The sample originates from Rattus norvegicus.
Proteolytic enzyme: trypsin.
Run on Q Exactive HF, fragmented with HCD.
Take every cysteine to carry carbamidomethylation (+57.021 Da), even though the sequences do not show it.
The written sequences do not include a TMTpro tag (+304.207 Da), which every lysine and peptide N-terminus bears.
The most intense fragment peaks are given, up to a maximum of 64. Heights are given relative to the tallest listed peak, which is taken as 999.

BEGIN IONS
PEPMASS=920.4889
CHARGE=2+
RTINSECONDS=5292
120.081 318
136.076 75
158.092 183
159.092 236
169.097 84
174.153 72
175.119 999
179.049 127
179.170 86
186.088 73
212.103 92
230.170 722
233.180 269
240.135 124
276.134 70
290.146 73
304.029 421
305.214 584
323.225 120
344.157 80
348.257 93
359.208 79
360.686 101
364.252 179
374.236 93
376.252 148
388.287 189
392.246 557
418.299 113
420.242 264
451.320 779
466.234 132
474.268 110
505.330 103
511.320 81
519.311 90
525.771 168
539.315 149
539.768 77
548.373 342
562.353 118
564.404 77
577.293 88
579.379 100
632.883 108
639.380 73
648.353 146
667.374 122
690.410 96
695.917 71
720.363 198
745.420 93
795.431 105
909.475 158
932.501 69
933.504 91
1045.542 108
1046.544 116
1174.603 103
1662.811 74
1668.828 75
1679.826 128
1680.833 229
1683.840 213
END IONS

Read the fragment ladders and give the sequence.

With m/z 920.4889 and charge 2+, the precursor has a neutral mass of 1838.963 Da.

Here is the y series, read from the C-terminus and starting from water plus a proton (19.018):
y1 175.119: +156.101 = R
y2 290.146: +115.027 = D
y4 474.268: +184.122 = a gap that fits A + L/I (order open)
y? 745.420: +271.152 = unidentified residues
y? 1045.542: +300.122 = a gap that fits H + Y, or N + W (order open)
Difference between MH+ and the last y ion: 794.43 = unidentified residues

b ions, from the N-terminus, starting at a proton (1.007):
b1 392.246: +391.239 = S with the terminal +304.21
b2 539.315: +147.069 = F
b3 667.374: +128.059 = Q
b4 795.431: +128.057 = Q
b? 909.475: +114.044 = a gap consistent with N, or G + G

Across the two ladders, b 909.475 to the complement of y 745.420: 186.08 = W

Together the steps give SFQQ[114.044]W[271.152][184.122]DR, with each open stretch written as its mass.

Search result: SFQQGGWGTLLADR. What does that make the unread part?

GG weighs 114.043, for the gap of 114.044.
GTL weighs 271.153, for the gap of 271.152.
LA weighs 184.121, for the gap of 184.122.
Calculated mass 1838.960 Da; observed 1838.963 Da.

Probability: 0.99
Matched peaks: 175.12 (y1); 305.21 (whole tag); 392.25 (b1); 120.08 (Imm-F); 159.09 (Imm-W); 158.09 (y1-NH3); 364.25 (a1); 909.48 (b6); 539.32 (b2); 667.37 (b3); 1046.54 (y10+i); 474.27 (y4); 1045.54 (y10); 795.43 (b4); 745.42 (y7); 511.32 (a2); 344.16 (y3-NH3); 290.15 (y2); 639.38 (a3)